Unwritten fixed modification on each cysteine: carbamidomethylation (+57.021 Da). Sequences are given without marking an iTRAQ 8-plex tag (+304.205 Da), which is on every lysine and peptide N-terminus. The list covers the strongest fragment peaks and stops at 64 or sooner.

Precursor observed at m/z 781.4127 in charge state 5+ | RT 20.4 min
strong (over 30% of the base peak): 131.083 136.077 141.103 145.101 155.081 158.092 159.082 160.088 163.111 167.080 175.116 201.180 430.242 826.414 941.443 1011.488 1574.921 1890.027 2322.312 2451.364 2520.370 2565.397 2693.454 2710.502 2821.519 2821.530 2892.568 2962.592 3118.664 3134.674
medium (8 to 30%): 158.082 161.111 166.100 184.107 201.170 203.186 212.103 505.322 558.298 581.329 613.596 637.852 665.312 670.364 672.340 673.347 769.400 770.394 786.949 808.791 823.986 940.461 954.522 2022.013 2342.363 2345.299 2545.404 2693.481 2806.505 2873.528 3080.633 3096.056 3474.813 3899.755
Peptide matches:
  GPARPRPAPAIGEAEDKENQQAANGPNQPSAR: good, 90%
Monoisotopic mass: 3902.0357 Da
Error: -2.2 ppm
Backbone bonds with an ion: 15 of 31
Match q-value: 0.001
Matched peaks:
- y1, 175.116
- y4, 430.242
- y5, 558.298
- y6, 672.340
- y7, 769.400
- y8, 826.414
- y9, 940.461
- y10, 1011.488
- b13, 1574.921
- b16, 1890.027
- b17, 2322.312
- b18, 2451.364
- b19, 2565.397
- b20, 2693.454
- b21, 2821.519
- b22, 2892.568
- b25, 3134.674
- y1-NH3, 158.092
- GP internal, 155.081
- PN-CO internal, 184.107
- PN internal, 212.103

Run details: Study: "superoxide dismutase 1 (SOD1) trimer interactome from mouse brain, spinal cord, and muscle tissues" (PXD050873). Organism of origin: Mus musculus. Recorded for this sample: genotype: wild type; material: skeletal muscle; extract: bead-bound proteins from SOD1 pull-down. Proteins were digested with trypsin. The instrument in this experiment was 5800 TOF/TOF.